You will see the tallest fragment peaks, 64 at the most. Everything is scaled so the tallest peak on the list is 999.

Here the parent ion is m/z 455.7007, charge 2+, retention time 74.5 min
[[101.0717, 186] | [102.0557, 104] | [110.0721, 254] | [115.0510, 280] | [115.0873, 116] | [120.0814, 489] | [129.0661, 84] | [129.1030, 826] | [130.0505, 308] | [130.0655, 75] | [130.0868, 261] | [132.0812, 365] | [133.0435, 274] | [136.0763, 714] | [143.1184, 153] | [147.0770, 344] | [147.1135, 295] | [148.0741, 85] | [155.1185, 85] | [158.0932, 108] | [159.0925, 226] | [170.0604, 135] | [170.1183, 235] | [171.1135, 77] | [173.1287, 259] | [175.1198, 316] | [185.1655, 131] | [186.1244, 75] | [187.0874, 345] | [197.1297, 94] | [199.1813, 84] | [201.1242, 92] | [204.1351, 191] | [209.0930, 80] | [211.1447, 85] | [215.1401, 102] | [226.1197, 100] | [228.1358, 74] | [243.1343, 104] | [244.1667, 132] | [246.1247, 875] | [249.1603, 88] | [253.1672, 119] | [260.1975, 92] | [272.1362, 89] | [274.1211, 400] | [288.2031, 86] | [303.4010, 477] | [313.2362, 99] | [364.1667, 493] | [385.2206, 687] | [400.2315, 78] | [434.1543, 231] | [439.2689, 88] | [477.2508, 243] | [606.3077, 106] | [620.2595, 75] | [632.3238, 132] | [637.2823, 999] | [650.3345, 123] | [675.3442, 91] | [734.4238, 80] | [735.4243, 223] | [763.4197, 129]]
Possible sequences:
1) SWC(+57.02)LC(+57.02)GK [98%]
Modifications: carbamidomethylation on C3 and carbamidomethylation on C5; Chemical formula: C38H59N11O11S2; Monoisotopic mass: 909.3837 Da; Error: +3.5 ppm; Explained intensity: 38%; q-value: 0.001; Measured neutral mass: 909.387 Da; Cleavage: one end was not made by the enzyme
Interpreted peaks: y1-H2O 129.1030, y1-NH3 130.0868, Imm-C(cam) 133.0435, y1 147.1135, Imm-W 159.0925, y2-H2O 186.1244, y2 204.1351, a2 246.1247, b2 274.1211, y3 364.1667, b3 434.1543, y4 477.2508, y5-NH3 620.2595, y5 637.2823

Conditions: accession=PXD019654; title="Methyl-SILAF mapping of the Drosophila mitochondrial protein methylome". Species of origin: Drosophila melanogaster. The peptides result from digestion with trypsin. The experiment used HCD for fragmentation.